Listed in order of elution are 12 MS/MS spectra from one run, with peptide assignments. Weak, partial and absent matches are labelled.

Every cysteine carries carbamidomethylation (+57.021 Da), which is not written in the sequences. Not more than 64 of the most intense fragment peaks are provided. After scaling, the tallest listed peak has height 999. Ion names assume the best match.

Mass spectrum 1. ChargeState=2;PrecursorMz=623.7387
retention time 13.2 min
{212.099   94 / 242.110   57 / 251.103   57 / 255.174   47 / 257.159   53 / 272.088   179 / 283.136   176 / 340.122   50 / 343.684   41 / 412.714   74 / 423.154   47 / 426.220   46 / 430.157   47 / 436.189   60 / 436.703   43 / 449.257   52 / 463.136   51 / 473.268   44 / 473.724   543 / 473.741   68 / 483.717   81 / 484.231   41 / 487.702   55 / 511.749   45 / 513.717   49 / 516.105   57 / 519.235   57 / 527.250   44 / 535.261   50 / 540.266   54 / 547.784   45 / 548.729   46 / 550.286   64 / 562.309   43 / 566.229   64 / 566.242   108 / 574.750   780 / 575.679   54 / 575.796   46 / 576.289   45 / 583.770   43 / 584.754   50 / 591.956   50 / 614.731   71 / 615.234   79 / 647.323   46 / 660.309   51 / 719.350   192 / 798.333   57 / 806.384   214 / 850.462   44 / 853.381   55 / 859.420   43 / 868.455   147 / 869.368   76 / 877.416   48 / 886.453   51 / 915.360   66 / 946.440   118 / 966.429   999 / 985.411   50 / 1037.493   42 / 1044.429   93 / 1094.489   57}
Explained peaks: [(719.350, "y6"), (806.384, "y7"), (877.416, "y8"), (1044.429, "y9"), (859.420, "y8-H2O"), (946.440, "y9-H3PO4"), (473.724, "y9-H3PO4 2+"), (513.717, "y9-H2O 2+"), (272.088, "b3-H3PO4"), (430.157, "b5-H3PO4"), (574.750, "precursor-H3PO4 2+"), (614.731, "precursor-H2O 2+"), (615.234, "precursor-NH3 2+")]
Hits:
- SDS[Phospho]ASDSQEIK (leaning)
- S[Phospho]DSASDSQEIK (doubtful)
The site of the modification is ambiguous.

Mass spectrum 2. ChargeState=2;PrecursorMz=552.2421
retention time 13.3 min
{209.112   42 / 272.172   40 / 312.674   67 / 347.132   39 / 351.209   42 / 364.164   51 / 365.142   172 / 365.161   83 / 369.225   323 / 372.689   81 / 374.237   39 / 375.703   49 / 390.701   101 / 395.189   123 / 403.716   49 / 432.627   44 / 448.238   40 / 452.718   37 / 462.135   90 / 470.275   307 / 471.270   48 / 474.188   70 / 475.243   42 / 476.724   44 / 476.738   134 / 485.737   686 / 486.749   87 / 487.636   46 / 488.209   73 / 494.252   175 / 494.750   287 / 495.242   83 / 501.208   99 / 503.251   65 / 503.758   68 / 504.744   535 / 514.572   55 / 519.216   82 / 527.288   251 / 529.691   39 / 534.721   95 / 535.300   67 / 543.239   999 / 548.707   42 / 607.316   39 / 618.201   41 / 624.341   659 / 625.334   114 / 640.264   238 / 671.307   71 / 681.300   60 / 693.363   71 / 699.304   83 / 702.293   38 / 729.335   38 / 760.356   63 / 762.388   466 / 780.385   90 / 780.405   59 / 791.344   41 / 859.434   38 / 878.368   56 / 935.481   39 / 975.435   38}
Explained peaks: [(272.172, "y2"), (470.275, "y4"), (527.288, "y5"), (624.341, "y6"), (312.674, "y6 2+"), (791.344, "y7"), (878.368, "y8"), (975.435, "y9"), (488.209, "y9 2+"), (607.316, "y6-NH3"), (693.363, "y7-H3PO4"), (780.405, "y8-H3PO4"), (390.701, "y8-H3PO4 2+"), (462.135, "b4-H2O"), (503.251, "precursor-H3PO4 2+"), (543.239, "precursor-H2O 2+")]
Hits:
- QPSS[Phospho]PGPTPR (confident)
Theoretical neutral mass: 1102.4808 Da
Explained intensity: 35%
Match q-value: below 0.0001

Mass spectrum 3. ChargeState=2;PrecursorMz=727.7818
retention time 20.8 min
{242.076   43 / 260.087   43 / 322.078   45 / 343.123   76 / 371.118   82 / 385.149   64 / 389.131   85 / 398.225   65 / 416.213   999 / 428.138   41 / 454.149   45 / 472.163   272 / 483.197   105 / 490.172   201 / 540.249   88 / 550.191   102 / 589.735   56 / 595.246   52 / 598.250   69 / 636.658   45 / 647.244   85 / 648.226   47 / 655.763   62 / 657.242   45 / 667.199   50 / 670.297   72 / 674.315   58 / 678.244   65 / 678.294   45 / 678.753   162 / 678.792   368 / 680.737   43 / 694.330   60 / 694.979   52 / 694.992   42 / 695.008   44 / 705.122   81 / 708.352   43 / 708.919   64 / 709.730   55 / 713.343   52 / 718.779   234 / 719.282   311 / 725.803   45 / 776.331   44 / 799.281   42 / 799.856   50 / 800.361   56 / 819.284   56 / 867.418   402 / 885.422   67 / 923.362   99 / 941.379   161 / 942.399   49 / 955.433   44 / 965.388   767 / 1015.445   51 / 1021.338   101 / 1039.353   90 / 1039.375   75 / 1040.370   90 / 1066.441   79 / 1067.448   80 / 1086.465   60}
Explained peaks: [(416.213, "y4"), (965.388, "y9"), (483.197, "y9 2+"), (1066.441, "y10"), (598.250, "y11 2+"), (655.763, "y12 2+"), (260.087, "b3"), (389.131, "b4"), (490.172, "b5"), (1039.353, "b10"), (713.343, "y7-H3PO4"), (867.418, "y9-H3PO4"), (589.735, "y11-NH3 2+"), (647.244, "y12-NH3 2+"), (242.076, "b3-H2O"), (371.118, "b4-H2O"), (472.163, "b5-H2O"), (941.379, "b10-H3PO4"), (1021.338, "b10-H2O"), (678.792, "precursor-H3PO4 2+"), (718.779, "precursor-H2O 2+"), (719.282, "precursor-NH3 2+"), (322.078, "internal-PGS[Phospho]"), (550.191, "internal-PGS[Phospho]EV"), (1067.448, "y10 13C")]
Hits:
- SGDETPGS[Phospho]EVPGDK (fairly confident)
Theoretical neutral mass: 1453.5610 Da
Explained intensity: 68%
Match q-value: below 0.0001

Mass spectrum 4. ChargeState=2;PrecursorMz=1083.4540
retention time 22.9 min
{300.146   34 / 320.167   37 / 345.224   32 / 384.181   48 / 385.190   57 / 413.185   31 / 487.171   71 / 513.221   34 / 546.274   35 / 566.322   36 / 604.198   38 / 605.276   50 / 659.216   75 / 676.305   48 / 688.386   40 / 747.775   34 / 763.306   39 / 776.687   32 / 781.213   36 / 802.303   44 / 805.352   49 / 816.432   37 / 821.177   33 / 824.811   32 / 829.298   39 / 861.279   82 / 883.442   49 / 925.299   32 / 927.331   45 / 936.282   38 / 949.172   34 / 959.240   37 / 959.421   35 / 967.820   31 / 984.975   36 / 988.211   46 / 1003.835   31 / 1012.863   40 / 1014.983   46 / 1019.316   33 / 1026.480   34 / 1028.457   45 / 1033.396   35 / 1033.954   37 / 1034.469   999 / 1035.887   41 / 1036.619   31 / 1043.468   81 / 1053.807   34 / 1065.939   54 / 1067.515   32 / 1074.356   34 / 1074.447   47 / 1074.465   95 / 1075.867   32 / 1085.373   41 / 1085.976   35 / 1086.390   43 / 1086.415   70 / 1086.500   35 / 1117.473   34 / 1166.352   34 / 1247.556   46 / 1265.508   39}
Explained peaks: [(320.167, "b2"), (487.171, "b3"), (659.216, "b5"), (861.279, "b7"), (763.306, "b7-H3PO4"), (1034.469, "precursor-H3PO4 2+"), (1074.447, "precursor-H2O 2+")]
Hits:
- RYS[Phospho]GDSDSSASSAQSGPLGTR (tentative)
- RYSGDS[Phospho]DSSASSAQSGPLGTR (doubtful)
The site of the modification is ambiguous.

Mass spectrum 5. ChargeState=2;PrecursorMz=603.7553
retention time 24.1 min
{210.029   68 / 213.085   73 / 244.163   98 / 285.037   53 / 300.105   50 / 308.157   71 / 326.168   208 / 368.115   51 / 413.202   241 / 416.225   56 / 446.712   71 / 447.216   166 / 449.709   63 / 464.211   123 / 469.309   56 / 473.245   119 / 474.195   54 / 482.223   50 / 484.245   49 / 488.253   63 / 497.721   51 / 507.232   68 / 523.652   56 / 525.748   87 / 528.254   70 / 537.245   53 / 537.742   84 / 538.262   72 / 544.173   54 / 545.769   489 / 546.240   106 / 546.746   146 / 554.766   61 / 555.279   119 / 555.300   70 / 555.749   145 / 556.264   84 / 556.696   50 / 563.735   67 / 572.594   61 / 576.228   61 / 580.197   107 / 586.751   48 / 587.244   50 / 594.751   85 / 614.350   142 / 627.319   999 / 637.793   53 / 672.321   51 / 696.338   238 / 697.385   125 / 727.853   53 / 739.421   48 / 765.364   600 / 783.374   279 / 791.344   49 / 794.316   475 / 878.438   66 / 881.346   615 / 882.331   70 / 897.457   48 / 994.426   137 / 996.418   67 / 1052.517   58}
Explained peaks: [(416.225, "y4"), (473.245, "y5"), (627.319, "y7"), (794.316, "y8"), (881.346, "y9"), (994.426, "y10"), (497.721, "y10 2+"), (546.240, "y11 2+"), (213.085, "b2"), (326.168, "b3"), (413.202, "b4"), (580.197, "b5"), (696.338, "y8-H3PO4"), (783.374, "y9-H3PO4"), (537.245, "y11-H2O 2+"), (308.157, "b3-H2O"), (482.223, "b5-H3PO4"), (554.766, "precursor-H3PO4 2+"), (594.751, "precursor-H2O 2+")]
Hits:
- DPLSS[Phospho]PGGPGSR (confident)
Theoretical neutral mass: 1205.5078 Da
Explained intensity: 48%
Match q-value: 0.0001

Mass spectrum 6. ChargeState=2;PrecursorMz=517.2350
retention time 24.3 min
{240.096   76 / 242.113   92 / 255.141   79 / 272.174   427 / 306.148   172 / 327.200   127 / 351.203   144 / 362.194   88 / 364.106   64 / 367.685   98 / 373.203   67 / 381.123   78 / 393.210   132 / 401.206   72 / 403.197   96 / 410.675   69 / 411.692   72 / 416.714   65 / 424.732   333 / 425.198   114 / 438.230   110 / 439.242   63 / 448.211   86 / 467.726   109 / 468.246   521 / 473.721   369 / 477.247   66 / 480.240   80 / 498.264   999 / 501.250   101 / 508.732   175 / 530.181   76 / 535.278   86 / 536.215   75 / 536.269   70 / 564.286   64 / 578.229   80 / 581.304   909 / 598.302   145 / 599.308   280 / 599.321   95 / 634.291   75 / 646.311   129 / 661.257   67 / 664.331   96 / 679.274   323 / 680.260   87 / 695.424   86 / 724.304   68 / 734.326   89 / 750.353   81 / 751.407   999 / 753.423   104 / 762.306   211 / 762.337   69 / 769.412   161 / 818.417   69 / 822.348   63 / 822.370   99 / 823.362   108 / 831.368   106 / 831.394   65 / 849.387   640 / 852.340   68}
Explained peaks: [(272.174, "y2"), (498.264, "y4"), (679.274, "y5"), (849.387, "y7"), (425.198, "y7 2+"), (473.721, "y8 2+"), (242.113, "b3"), (536.215, "b5"), (762.306, "b7"), (255.141, "y2-NH3"), (581.304, "y5-H3PO4"), (751.407, "y7-H3PO4"), (831.368, "y7-H2O"), (424.732, "y8-H3PO4 2+"), (438.230, "b5-H3PO4"), (535.278, "b6-H3PO4"), (664.331, "b7-H3PO4"), (468.246, "precursor-H3PO4 2+"), (508.732, "precursor-NH3 2+")]
Hits:
- SPGLT[Phospho]PEPR (confident)
Theoretical neutral mass: 1032.4641 Da
Explained intensity: 61%
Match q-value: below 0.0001

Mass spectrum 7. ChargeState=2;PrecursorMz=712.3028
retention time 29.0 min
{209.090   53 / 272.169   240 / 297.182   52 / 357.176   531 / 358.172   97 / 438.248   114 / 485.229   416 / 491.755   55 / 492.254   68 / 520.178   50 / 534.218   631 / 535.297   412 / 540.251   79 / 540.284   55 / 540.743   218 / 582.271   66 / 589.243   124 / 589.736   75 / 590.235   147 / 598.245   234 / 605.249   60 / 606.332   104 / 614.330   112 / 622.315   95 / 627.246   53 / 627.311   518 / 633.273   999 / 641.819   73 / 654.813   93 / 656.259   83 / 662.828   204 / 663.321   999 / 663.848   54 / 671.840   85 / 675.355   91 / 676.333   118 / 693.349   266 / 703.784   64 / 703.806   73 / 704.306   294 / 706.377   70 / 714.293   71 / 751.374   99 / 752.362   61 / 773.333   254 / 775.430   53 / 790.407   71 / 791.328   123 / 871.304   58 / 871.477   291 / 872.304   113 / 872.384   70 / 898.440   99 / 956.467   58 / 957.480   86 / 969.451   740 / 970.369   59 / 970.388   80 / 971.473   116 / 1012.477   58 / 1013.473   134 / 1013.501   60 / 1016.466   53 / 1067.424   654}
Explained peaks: [(272.169, "y2"), (633.273, "y5"), (704.306, "y6"), (871.304, "y7"), (970.369, "y8"), (1067.424, "y9"), (534.218, "y9 2+"), (598.245, "y10 2+"), (357.176, "b3"), (791.328, "b7"), (438.248, "y4-H3PO4"), (535.297, "y5-H3PO4"), (606.332, "y6-H3PO4"), (773.333, "y7-H3PO4"), (969.451, "y9-H3PO4"), (485.229, "y9-H3PO4 2+"), (589.243, "y10-H2O 2+"), (589.736, "y10-NH3 2+"), (622.315, "b6-H3PO4"), (693.349, "b7-H3PO4"), (790.407, "b8-H3PO4"), (703.784, "precursor-NH3 2+")]
Hits:
- LDQPVS[Phospho]APPS[Phospho]PR (confident)
Theoretical neutral mass: 1422.5946 Da
Explained intensity: 56%
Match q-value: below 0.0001

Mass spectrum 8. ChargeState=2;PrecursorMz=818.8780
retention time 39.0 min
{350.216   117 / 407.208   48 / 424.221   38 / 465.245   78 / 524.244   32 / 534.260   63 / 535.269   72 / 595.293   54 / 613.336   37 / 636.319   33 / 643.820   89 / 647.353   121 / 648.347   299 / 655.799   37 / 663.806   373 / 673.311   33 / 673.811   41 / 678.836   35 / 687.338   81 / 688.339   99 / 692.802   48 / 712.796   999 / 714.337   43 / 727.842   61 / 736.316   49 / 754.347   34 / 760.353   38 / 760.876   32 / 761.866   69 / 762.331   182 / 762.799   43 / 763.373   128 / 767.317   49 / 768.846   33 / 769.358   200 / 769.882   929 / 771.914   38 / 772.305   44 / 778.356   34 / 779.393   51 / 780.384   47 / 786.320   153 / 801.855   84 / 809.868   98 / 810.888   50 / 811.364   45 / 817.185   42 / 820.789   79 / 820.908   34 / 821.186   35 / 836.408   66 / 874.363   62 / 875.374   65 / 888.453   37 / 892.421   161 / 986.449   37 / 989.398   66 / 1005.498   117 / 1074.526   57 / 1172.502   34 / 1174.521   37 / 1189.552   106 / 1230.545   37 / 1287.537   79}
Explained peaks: [(407.208, "y3"), (535.269, "y4"), (648.347, "y5"), (763.373, "y6"), (892.421, "y7"), (1005.498, "y8"), (1172.502, "y9"), (1287.537, "y10"), (712.796, "y11 2+"), (762.331, "y12 2+"), (350.216, "b3"), (465.245, "b4"), (874.363, "b7"), (989.398, "b8"), (1230.545, "b10"), (1074.526, "y9-H3PO4"), (1189.552, "y10-H3PO4"), (663.806, "y11-H3PO4 2+"), (534.260, "b5-H3PO4"), (647.353, "b6-H3PO4"), (769.882, "precursor-H3PO4 2+"), (809.868, "precursor-H2O 2+"), (875.374, "b7 13C")]
Hits:
- LVHDS[Phospho]LEDLQMTR (confident)
Theoretical neutral mass: 1635.7328 Da
Explained intensity: 66%
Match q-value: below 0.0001

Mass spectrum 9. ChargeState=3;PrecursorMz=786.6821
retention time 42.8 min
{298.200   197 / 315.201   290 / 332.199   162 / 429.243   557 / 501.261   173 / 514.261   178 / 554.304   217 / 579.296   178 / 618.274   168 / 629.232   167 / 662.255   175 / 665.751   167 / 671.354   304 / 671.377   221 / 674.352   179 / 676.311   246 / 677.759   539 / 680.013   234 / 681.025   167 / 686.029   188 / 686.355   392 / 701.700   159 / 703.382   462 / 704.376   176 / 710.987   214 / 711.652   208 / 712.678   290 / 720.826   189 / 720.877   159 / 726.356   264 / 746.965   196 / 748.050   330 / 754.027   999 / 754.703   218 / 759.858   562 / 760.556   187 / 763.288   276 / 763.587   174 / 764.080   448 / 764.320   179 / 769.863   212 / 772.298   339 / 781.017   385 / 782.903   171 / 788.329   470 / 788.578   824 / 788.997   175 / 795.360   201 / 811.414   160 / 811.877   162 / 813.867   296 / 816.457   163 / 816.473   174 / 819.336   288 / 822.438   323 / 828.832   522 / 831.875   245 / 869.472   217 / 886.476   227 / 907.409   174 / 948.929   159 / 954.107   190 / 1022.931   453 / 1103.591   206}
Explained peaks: [(315.201, "y3"), (703.382, "y7"), (816.457, "y8"), (1103.591, "y11"), (677.759, "b11 2+"), (686.355, "y7-NH3"), (763.288, "b13-NH3 2+"), (819.336, "b14-H2O 2+"), (754.027, "precursor-H3PO4 3+"), (781.017, "precursor-NH3 3+")]
Hits:
- KADS[Phospho]EEERDDVSTLGSMLPAK (tentative)
- KADSEEERDDVS[Phospho]TLGSMLPAK (doubtful)
- KADSEEERDDVST[Phospho]LGSMLPAK (doubtful)
The site of the modification is ambiguous.

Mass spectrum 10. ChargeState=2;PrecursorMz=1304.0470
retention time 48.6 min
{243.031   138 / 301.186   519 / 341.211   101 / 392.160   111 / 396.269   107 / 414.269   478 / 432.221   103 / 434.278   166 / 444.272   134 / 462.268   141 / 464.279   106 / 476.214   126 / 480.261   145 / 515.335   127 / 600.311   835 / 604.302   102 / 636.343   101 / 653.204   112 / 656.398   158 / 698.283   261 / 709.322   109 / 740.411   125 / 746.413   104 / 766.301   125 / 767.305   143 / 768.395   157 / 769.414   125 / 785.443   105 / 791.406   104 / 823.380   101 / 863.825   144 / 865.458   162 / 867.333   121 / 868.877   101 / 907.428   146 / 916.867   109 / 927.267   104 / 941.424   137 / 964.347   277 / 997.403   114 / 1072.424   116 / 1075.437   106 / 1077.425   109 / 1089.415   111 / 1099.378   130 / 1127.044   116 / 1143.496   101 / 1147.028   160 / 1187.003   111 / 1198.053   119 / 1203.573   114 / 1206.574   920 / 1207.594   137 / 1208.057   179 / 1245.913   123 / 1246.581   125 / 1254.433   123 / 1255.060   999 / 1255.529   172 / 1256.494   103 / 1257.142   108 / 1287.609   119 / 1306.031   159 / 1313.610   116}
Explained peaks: [(301.186, "y3"), (414.269, "y4"), (656.398, "y6"), (785.443, "y7"), (1187.003, "y21 2+"), (462.268, "b4"), (964.347, "b8"), (768.395, "y7-NH3"), (698.283, "b6-H3PO4"), (1255.060, "precursor-H3PO4 2+")]
Hits:
- FSKVS[Phospho]S[Phospho]PAPMEGGEEEEELLGPK (fairly confident)
Theoretical neutral mass: 2606.0900 Da
Explained intensity: 28%
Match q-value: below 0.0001

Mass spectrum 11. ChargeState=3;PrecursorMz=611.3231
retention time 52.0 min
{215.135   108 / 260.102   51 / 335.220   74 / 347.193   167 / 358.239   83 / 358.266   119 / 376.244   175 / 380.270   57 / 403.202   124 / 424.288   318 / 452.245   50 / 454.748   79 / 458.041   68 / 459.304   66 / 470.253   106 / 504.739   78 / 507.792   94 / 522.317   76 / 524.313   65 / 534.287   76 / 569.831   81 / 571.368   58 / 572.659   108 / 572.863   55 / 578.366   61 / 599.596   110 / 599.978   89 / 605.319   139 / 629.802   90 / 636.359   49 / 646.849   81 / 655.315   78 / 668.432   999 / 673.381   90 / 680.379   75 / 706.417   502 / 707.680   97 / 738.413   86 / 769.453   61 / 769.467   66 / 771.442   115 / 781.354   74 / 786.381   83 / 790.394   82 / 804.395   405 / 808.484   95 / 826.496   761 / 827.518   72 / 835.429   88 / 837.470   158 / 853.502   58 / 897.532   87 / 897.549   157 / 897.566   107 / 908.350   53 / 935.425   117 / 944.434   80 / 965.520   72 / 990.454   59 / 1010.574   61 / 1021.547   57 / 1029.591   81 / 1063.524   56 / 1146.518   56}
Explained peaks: [(571.368, "y5"), (668.432, "y6"), (769.467, "y7"), (826.496, "y8"), (897.532, "y9"), (804.395, "b7"), (935.425, "b8"), (376.244, "y7-H2O 2+"), (808.484, "y8-H2O"), (1010.574, "y10-H2O"), (646.849, "y13-H2O 2+"), (424.288, "b4-H3PO4"), (578.366, "b6-H3PO4"), (706.417, "b7-H3PO4"), (786.381, "b7-H2O"), (837.470, "b8-H3PO4"), (454.748, "b9-H3PO4 2+"), (965.520, "b10-H3PO4"), (1146.518, "b11-H2O"), (605.319, "precursor-H2O 3+"), (215.135, "internal-IT"), (260.102, "internal-QM")]
Hits:
- KIS[Phospho]LPGQMAGTPITPLK (fairly confident)
Theoretical neutral mass: 1830.9679 Da
Explained intensity: 56%
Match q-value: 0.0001

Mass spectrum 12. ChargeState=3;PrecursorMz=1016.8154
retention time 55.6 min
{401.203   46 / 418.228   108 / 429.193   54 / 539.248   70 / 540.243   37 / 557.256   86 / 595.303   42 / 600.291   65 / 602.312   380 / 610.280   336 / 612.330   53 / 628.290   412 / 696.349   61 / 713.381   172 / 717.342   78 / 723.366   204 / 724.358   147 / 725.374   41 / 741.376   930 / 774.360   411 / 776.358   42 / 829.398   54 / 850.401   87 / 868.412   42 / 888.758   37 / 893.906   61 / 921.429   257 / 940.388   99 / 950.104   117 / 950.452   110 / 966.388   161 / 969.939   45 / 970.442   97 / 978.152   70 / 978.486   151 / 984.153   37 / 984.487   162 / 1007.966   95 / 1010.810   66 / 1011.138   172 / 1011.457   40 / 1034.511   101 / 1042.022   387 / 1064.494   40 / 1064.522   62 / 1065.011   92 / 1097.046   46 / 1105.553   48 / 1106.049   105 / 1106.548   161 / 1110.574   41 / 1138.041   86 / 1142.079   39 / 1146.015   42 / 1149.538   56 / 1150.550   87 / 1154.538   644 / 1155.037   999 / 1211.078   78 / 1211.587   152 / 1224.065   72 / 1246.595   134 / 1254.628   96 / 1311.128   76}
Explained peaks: [(418.228, "y4"), (602.312, "y6"), (717.342, "y7"), (774.360, "y8"), (921.429, "y9"), (1034.511, "y10"), (1149.538, "y11"), (969.939, "y18 2+"), (1154.538, "y22 2+"), (1211.078, "y23 2+"), (1246.595, "y24 2+"), (429.193, "b4"), (557.256, "b5"), (628.290, "b6"), (741.376, "b7"), (1110.574, "b11"), (829.398, "b16 2+"), (893.906, "b17 2+"), (950.452, "b18 2+"), (1007.966, "b19 2+"), (1064.522, "b20 2+"), (1138.041, "b21 2+"), (1224.065, "b23 2+"), (401.203, "y4-NH3"), (1105.553, "y22-H3PO4 2+"), (1146.015, "y22-NH3 2+"), (539.248, "b5-H2O"), (610.280, "b6-H2O"), (723.366, "b7-H2O"), (724.358, "b7-NH3"), (595.303, "b12-H2O 2+"), (713.381, "a7"), (984.153, "precursor-H3PO4 3+"), (1010.810, "precursor-H2O 3+"), (1011.138, "precursor-NH3 3+"), (970.442, "y18 2+ 13C"), (1106.049, "y22-H3PO4 2+ 13C"), (1106.548, "y22-H3PO4 2+ 13C2"), (1155.037, "y22 2+ 13C"), (1211.587, "y23 2+ 13C")]
Hits:
- EGLEQALPSGKPSS[Phospho]PVELDLFGDPSPSSK (leaning)
- EGLEQALPSGKPS[Phospho]SPVELDLFGDPSPSSK (doubtful)
The site of the modification is ambiguous.

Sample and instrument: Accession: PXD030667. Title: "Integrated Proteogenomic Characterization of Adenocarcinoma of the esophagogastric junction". The sample was sourced from Homo sapiens. Digested with trypsin. Spectrometer: autoflex.